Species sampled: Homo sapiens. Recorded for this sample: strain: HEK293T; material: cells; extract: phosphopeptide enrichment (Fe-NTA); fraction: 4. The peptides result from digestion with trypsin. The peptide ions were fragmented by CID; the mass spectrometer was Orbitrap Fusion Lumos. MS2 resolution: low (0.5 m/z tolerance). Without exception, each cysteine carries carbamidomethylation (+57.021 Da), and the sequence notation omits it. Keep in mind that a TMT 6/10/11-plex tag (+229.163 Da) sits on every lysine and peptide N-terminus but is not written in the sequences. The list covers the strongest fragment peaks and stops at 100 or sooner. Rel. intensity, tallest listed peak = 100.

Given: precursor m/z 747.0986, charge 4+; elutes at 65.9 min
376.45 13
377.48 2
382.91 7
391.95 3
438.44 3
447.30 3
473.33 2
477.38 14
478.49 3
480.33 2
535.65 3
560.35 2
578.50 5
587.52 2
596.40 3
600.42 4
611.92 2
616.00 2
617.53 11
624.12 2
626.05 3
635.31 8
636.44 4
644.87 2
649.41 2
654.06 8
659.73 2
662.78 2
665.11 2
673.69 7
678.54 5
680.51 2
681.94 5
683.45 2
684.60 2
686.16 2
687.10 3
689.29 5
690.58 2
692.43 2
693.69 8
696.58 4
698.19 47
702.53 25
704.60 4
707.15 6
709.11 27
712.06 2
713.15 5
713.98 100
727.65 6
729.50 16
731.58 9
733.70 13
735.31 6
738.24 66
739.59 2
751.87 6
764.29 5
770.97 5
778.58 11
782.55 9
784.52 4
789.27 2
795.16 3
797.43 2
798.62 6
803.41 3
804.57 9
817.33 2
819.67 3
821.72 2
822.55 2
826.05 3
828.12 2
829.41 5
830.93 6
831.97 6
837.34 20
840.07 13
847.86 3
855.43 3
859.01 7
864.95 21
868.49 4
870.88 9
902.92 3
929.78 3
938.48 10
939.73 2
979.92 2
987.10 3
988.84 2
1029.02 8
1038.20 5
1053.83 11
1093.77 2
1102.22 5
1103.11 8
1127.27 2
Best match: DAPSLEEVEGHVADGS(ph)ATEM(ox)GTTK
Match confidence: 0.95
Other possibilities: n/a
Formula: C115[13C]8H200N29[15N]2O50PS
Precursor mass error: -2.5 ppm
Matched intensity: 25%
Bonds covered: 6 of 23
From protein: Condensin complex subunit 2 (NCAPH, Q15003)
Location: 186-209
Order not shown by the fragments: D1-S4, L5-D14, G15-M20
Identified fragments:
y1 376.45
y2 477.38
y3 578.50
y4 635.31
b4 600.42
b14 2+ 840.07
y4-H2O 617.53
b12-H2O 2+ 738.24
b17-H3PO4 2+ 938.48
b18-H2O 2+ 1029.02
b19-H3PO4 2+ 1053.83
b20-H3PO4 2+ 1127.27
y5 or b13 2+ 782.55
y1 iso1 377.48
y2 iso1 478.49
y4 iso1 636.44